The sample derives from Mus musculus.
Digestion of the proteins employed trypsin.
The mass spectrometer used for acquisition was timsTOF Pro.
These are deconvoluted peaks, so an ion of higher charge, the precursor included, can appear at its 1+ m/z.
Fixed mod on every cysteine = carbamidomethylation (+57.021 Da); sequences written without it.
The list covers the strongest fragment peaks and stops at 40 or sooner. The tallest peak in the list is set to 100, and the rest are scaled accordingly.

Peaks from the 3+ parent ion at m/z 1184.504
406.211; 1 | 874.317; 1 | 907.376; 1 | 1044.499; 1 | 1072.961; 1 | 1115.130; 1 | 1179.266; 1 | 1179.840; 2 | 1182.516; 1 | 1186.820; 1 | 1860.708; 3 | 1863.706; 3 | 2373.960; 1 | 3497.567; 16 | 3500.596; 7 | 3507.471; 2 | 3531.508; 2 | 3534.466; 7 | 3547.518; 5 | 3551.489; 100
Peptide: AHCLSEVEHDTM(+15.99)PADLPAIAADFVEDQEVCK plus a calcium ion in place of two protons (+37.947 Da), site not determined - 40%
Measured neutral mass: 3550.490 Da
Labelled peaks: 406.211 y3, 874.317 b15^2, 907.376 y7, 1044.499 y19^2, 1115.130 y29^3, 1860.708 b16, 3551.489 p